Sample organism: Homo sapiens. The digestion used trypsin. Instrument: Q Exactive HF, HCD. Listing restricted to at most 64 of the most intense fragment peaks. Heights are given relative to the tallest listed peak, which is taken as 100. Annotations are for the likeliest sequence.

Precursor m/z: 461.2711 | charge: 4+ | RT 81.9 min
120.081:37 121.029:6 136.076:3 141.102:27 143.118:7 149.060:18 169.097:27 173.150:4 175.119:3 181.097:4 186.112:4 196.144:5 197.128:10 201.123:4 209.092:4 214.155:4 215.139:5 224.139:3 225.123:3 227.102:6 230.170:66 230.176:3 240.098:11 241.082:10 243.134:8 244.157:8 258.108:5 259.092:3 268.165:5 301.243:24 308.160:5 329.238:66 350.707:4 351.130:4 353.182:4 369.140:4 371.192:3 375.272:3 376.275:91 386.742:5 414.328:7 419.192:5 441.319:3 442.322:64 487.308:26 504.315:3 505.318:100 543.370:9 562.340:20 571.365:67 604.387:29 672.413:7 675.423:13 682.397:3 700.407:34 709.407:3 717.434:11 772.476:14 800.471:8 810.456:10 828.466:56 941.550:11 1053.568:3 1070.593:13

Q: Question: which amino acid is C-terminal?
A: Lysine, K.

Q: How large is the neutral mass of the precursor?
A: M = (m/z − 1.00728) × 4 = 1841.055 Da.

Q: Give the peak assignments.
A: 141.102 (int PA-CO) | 169.097 (int PA) | 209.092 (int EP-H2O) | 215.139 (int IE-CO) | 225.123 (int IE-H2O) | 227.102 (int EP) | 230.170 (cleaved tag) | 240.098 (int EQ-H2O) | 241.082 (int EE-H2O) | 243.134 (int IE) | 244.157 (y2-H2O++) | 258.108 (int EQ) | 259.092 (int EE) | 268.165 (int PAV) | 301.243 (a1+) | 329.238 (b1+) | 353.182 (int EQL-H2O) | 371.192 (int EQL) | 376.275 (y1+) | 386.742 (y5++) | 414.328 (a2+) | 442.322 (b2+) | 487.308 (y2-H2O+) | 505.318 (y2+) | 543.370 (a3+) | 571.365 (b3+) | 604.387 (y3+) | 672.413 (a4+) | 675.423 (y4+) | 682.397 (b4-H2O+) | 700.407 (b4+) | 772.476 (y5+) | 800.471 (a5+) | 810.456 (b5-H2O+) | 828.466 (b5+) | 941.550 (b6+) | 1053.568 (b7-NH3+) | 1070.593 (b7+)

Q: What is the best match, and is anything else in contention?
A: (+229.16)-VIEEQLEPAVEK(+229.16) (prob. 99%)